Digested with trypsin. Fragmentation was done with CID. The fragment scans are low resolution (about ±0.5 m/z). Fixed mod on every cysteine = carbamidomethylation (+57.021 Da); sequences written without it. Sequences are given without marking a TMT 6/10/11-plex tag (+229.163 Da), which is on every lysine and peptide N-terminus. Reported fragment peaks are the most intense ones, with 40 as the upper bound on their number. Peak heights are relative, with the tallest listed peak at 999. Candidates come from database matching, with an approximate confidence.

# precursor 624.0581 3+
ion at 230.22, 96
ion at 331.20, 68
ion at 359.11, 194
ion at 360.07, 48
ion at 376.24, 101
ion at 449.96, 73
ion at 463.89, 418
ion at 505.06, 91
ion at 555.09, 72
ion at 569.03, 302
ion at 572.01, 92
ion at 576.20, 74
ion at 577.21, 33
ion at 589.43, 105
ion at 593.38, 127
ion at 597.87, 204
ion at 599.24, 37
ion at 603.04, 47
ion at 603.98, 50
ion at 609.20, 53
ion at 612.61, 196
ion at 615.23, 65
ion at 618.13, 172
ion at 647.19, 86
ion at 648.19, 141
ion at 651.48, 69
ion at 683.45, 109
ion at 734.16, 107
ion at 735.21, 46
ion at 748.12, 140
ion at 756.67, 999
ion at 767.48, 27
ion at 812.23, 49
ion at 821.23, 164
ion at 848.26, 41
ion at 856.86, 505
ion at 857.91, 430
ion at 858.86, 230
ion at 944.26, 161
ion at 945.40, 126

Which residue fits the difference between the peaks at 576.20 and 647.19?
That is a gap of 70.99, so it matches alanine (A) (residue mass 71.04).

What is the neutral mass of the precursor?
Evaluating 3 × (m/z − 1.00728) gives 1869.152 Da.

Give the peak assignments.
376.24 = y1, 505.06 = y2, 576.20 = y3, 647.19 = y4, 734.16 = y5, 944.26 = y7, 651.48 = y8^2+, 756.67 = y10^2+, 463.89 = b4^2+, 612.61 = b7^2+, 648.19 = b8^2+, 683.45 = b9^2+, 748.12 = b10^2+, 331.20 = a1, 569.03 = b3 or b6^2+, 618.13 = prec-H2O^3+, 577.21 = y3 M+1, 735.21 = y5 M+1

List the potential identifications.
#1 EPLKPLSAAEK (prob. 0.99)